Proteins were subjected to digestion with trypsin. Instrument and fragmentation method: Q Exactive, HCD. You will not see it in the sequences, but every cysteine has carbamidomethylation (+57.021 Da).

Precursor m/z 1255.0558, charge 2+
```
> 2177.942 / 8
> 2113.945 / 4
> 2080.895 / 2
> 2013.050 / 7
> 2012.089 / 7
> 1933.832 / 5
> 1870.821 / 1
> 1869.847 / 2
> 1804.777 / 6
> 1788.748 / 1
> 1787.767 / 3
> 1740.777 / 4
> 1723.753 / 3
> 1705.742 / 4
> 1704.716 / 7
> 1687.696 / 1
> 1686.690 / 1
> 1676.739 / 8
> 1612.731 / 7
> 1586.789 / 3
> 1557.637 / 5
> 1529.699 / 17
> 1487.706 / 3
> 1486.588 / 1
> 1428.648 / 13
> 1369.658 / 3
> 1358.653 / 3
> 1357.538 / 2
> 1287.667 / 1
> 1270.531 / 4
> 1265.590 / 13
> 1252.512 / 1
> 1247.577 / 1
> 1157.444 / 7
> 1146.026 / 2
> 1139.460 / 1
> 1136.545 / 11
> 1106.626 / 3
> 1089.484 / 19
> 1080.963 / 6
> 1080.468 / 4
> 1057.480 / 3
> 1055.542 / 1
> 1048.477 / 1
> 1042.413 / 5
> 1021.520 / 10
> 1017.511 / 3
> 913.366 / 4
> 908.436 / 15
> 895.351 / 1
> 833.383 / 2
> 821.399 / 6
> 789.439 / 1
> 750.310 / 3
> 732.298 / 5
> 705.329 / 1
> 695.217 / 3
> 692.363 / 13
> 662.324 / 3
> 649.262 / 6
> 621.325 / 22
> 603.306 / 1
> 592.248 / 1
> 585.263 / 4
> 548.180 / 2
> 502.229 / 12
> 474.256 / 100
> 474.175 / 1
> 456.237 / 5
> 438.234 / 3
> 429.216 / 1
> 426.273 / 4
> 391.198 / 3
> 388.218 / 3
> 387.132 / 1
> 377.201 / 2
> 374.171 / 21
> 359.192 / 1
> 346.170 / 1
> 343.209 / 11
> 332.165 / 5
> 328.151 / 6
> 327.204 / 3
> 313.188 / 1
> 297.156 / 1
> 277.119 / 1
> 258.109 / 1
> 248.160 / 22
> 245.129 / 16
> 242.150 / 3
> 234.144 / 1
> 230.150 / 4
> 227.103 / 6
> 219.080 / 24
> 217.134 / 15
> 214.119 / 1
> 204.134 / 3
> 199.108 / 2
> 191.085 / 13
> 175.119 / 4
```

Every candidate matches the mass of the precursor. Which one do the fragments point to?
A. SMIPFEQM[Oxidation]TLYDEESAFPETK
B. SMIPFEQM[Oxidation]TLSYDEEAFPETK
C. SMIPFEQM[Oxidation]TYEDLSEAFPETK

C - SMIPFEQM[Oxidation]TYEDLSEAFPETK. b and y ions that find a matching peak: 20 for A, 20 for B and 24 for C.

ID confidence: firm, 99%
Interpreted peaks: {"a2": 191.085, "int. PE-CO": 199.108, "int. PF-CO": 217.134, "b2": 219.080, "int. PE": 227.103, "y2-H2O": 230.150, "int. PF": 245.129, "y2": 248.160, "int. EQ": 258.109, "int. FE": 277.119, "int. PET": 328.151, "b3": 332.165, "y3-H2O": 359.192, "int. PFE": 374.171, "y3": 377.201, "b4": 429.216, "y4": 474.256, "int. PFEQ": 502.229, "y5-H2O": 603.306, "y5": 621.325, "int. PFEQM[Oxidation]": 649.262, "y6": 692.363, "b6": 705.329, "int. PFEQM[Oxidation]T": 750.310, "y7": 821.399, "b7": 833.383, "y8": 908.436, "y9": 1021.520, "y18-CH4SO++": 1057.480, "y18-H2O++": 1080.468, "y18-NH3++": 1080.963, "y18++": 1089.484, "y10": 1136.545, "y19++": 1146.026, "y11-H2O": 1247.577, "y11": 1265.590, "y12": 1428.648, "y13": 1529.699, "y14-CH4SO": 1612.731, "y14": 1676.739, "y15-NH3": 1787.767, "y15": 1804.777, "y16-CH4SO": 1869.847, "y16": 1933.832, "y17": 2080.895, "y18": 2177.942}